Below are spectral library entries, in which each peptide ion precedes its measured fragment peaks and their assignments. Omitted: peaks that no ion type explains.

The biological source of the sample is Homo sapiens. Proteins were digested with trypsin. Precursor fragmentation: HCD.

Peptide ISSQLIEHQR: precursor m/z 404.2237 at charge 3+
101.071|47 immonium Q
102.056|4 immonium E
110.072|55 immonium H
147.077|9 SS-CO internal
157.061|3 SS-H2O internal
173.129|31 a_2
175.071|3 SS internal
175.119|16 y_1
183.113|3 b_2-H2O
201.124|20 b_2
214.155|4 QL-CO internal
216.098|31 SQ internal
242.149|3 QL internal
276.136|3 y_4-H2O 2+
285.118|11 SSQ-H2O internal
303.131|19 SSQ internal
303.177|19 y_2
329.182|14 SQL internal
341.686|4 y_5 2+
398.201|3 b_4-H2O
398.227|16 y_6 2+
416.214|23 b_4
440.237|40 y_3
453.251|17 y_7-H2O 2+
453.743|22 y_7-NH3 2+
462.256|8 y_7 2+
497.259|3 y_8-NH3 2+
505.772|47 y_8 2+
529.298|4 b_5
540.283|14 y_9-H2O 2+
549.289|100 y_9 2+
569.279|88 y_4
682.363|94 y_5
795.448|72 y_6
923.513|3 y_7
Confidence in the match: near certain, 99%

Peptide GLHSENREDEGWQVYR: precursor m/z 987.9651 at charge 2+
110.072|13 immonium H
136.077|4 immonium Y
158.093|2 y_1-NH3
175.120|31 y_1
290.164|9 b_3-H2O
308.174|14 b_3
321.158|6 y_2-NH3
338.185|8 y_2
395.208|4 b_4
437.253|6 y_3
506.240|5 b_5-H2O
524.250|5 b_5
565.314|5 y_4
638.294|4 b_6
705.812|4 b_12 2+
717.831|4 y_11-NH3 2+
726.341|26 y_11 2+
769.838|19 b_13 2+
790.864|4 y_12 2+
794.393|5 b_7
808.415|36 y_6
819.378|12 b_14 2+
834.382|5 y_13 2+
894.402|8 y_14-NH3 2+
900.911|6 b_15 2+
902.906|8 y_14 2+
919.444|5 y_7-H2O
923.445|7 b_8
937.459|77 y_7
978.960|27 prec-H2O 2+
979.453|100 prec-NH3 2+
1038.469|70 b_9
1052.484|12 y_8
1163.507|4 y_9-H2O
1167.514|24 b_10
1181.527|8 y_9
1224.529|5 b_11
1410.609|6 b_12
1538.652|3 b_13
1609.747|3 a_14
1637.724|3 b_14
1650.720|5 y_13-NH3
1772.800|3 a_15
1800.800|11 b_15
Confidence in the match: near certain, 99%